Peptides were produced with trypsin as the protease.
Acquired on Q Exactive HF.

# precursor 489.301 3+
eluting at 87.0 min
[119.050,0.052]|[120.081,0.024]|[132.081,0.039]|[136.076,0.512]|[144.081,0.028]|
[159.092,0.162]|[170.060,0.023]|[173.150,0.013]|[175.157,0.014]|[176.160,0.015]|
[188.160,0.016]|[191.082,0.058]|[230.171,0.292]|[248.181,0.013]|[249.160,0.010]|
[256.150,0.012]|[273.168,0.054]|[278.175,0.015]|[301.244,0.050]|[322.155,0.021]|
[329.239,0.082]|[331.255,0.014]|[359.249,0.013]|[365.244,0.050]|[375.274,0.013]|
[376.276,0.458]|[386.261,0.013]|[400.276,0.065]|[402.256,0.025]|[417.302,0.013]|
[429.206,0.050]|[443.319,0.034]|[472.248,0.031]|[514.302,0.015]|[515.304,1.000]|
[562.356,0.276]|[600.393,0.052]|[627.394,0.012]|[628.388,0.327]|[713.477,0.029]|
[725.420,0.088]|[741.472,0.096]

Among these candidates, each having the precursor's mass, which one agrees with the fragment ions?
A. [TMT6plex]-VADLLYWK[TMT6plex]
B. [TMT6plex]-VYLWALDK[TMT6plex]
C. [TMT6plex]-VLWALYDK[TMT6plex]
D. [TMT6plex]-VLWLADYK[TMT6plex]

Option: A; peptide: [TMT6plex]-VADLLYWK[TMT6plex]. In terms of matched b and y ions, the counts are 8 for A, 2 for B, 2 for C and 3 for D.

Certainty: 99%
Peak labels:
376.276	y1+ +K[TMT6plex]
562.356	y2+ +W
725.420	y3+ +Y
329.239	b1+ +[TMT6plex]-V
400.276	b2+ +A
515.304	b3+ +D
628.388	b4+ +L
741.472	b5+ +L
359.249	y1-NH3+
273.168	y2-NH3++
301.244	a1+
600.393	a4+
713.477	a5+
136.076	imm(Y)
159.092	imm(W)
230.171	tag ion